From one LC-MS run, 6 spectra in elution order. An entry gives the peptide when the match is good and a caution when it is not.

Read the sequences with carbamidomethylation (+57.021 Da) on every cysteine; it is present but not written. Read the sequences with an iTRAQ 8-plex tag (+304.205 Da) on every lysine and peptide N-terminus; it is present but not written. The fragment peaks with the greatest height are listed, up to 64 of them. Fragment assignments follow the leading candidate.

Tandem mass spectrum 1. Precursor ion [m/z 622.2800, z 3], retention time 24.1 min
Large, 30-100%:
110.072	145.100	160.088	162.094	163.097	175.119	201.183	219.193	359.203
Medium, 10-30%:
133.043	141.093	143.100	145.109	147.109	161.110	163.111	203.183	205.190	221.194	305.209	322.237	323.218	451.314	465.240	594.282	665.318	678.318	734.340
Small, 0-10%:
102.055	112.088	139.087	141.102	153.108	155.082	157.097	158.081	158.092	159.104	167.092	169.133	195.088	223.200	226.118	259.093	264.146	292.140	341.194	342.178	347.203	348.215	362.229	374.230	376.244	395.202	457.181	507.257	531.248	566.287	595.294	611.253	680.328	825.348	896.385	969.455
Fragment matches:
ion	m/z
y1 +R	175.119
y3 +PS	359.203
y5 +GD	531.248
y6 +F	678.318
y9 +PGH	969.455
b1 +C	465.240
b2 +E	594.282
b3 +A	665.318
b4 +C	825.348
b5 +A	896.385
y1-NH3	158.092
y3-H2O	341.194
y3-NH3	342.178
a2	566.287
int APG	226.118
int PGH	292.140
int HFGD	457.181
int PGHFGD	611.253
E immonium	102.055
H immonium	110.072
R-NH3 immonium	112.088
C(cam) immonium	133.043
tag ion	305.209
ID: CEACAPGHFGDPSR
Conf.: high
Modified residues: only the fixed ones; Explained intensity: 38%; Protein match: Laminin subunit beta-2 (LAMB2, P55268); Protein positions: 965-978; Species: Homo sapiens; Residues whose order the peaks leave open: P6-H8, G10-D11, P12-S13

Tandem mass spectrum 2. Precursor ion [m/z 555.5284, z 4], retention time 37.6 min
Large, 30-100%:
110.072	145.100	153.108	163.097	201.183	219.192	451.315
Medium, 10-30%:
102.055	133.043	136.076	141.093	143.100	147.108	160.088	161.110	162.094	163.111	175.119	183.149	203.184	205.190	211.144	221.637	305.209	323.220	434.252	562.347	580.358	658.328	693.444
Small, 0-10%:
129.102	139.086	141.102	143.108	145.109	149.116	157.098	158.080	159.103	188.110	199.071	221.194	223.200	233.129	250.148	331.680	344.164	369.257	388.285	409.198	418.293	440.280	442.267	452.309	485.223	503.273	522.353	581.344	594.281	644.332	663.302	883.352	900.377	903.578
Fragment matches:
ion	m/z
y1 +K	451.315
b1 +H	442.267
b1++	221.637
b2++ +G	250.148
b3++ +Y	331.680
b5++ +FC	485.223
y2-NH3	562.347
b3-H2O	644.332
E immonium	102.055
H immonium	110.072
C(cam) immonium	133.043
Y immonium	136.076
tag ion	305.209
ID: HGYFCFHEAADQK via the M+1 peak
Conf.: very low
Other possibilities: HGYFCFHEAADQ[Deamidated]K (very low)
The extra dalton could be deamidation or an isotope peak.

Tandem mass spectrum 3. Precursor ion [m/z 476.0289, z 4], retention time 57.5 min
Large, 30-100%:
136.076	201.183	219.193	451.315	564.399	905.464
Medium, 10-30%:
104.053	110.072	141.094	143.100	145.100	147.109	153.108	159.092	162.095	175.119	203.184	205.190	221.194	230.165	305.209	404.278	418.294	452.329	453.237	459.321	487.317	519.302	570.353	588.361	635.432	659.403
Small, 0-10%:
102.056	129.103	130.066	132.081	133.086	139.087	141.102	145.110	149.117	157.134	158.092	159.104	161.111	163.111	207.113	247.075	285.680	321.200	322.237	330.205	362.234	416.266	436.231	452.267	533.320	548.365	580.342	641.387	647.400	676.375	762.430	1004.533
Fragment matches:
ion	m/z
y1 +K	451.315
y2 +L	564.399
y3 +A	635.432
b2 +T[Dehydrated]V	487.317
b3 +T	588.361
b4 +A	659.403
b6 +MD	905.464
b7 +V	1004.533
b3-H2O	570.353
b4-H2O	641.387
a2	459.321
M immonium	104.053
Y immonium	136.076
tag ion	305.209
ID: T[Dehydrated]VTAMDVVYALK
Conf.: medium
Other possibilities: TVT[Dehydrated]AMDVVYALK (very low)
Same sequence; the site is what is uncertain.
Protein match: Histone H4 (H4C1, P62805); Protein positions: 81-92; Species: Homo sapiens

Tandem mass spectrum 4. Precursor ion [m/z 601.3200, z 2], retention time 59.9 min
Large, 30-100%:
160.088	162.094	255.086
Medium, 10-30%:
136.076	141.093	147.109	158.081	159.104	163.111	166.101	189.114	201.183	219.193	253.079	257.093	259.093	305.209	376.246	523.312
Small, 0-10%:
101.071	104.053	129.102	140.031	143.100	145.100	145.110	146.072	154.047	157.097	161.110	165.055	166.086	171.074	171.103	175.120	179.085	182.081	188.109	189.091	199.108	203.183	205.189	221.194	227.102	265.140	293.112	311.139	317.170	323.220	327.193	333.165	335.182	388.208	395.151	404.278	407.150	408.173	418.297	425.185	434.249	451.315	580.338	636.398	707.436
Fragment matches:
ion	m/z
y1 +Y	182.081
y3 +PE	408.173
b1 +A	376.246
b2 +F	523.312
b3 +L	636.398
b4 +A	707.436
y2-H2O	293.112
Y immonium	136.076
tag ion	305.209
ID: AFLASPEY
Conf.: medium

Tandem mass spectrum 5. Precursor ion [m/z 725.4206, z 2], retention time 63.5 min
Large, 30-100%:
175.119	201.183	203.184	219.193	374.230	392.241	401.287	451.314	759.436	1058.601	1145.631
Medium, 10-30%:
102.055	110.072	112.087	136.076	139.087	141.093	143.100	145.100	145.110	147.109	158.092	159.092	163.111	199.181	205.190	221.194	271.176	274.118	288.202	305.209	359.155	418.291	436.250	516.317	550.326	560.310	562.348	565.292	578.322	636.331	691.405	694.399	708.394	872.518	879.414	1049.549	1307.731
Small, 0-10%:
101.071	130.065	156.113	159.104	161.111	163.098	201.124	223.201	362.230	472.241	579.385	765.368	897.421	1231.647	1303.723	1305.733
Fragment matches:
ion	m/z
y1 +R	175.119
y2 +L	288.202
y3 +I	401.287
y4 +D	516.317
y7 +GSV	759.436
y8 +I	872.518
y9 +W	1058.601
b1 +S	392.241
b2 +W	578.322
b3 +I	691.405
b7	1049.549
y1-NH3	158.092
y2-NH3	271.176
b2-H2O	560.310
a2	550.326
int GSVD	359.155
R-NH3 immonium	112.087
W immonium	159.092
ID: SWIGSVDILR
Conf.: high
Modified residues: only the fixed ones; Explained intensity: 38%; Protein match: Protein-glutamine gamma-glutamyltransferase 2 (TGM2, P21980); Protein positions: 253-262; Species: Homo sapiens; Residues whose order the peaks leave open: G4-V6

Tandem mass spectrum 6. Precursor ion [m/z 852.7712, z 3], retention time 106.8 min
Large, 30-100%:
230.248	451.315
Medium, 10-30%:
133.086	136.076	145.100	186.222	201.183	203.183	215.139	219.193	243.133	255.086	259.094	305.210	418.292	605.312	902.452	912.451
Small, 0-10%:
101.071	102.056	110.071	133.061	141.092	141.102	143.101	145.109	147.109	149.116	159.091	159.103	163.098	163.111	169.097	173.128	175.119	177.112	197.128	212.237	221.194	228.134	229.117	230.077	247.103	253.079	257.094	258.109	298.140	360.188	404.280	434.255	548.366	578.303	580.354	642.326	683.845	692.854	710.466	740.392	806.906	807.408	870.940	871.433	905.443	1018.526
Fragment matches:
ion	m/z
y1 +N	133.061
y2 +N	247.103
y3 +L	360.188
b1 +E	434.255
b5	905.443
b6 +I	1018.526
b7++ +H	578.303
b8++ +Q	642.326
b9++ +T	692.854
b11++ +LD	806.906
b12++ +Q	870.940
y2-NH3	230.077
b9-H2O++	683.845
b10-H2O++	740.392
b13-H2O++	912.451
Q immonium	101.071
E immonium	102.056
H immonium	110.071
tag ion	305.210
b11++ iso1	807.408
ID: EENVEIHQTLDQTLLELNN
Conf.: high
Modified residues: only the fixed ones; Explained intensity: 20%; Residues whose order the peaks leave open: E2-E5, L10-D11, T13-E16

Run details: The sample is from Homo sapiens. Sample details: material: uterosacral ligament connective tissue. Proteins were proteolysed with trypsin. Mass spectrometer: Q Exactive.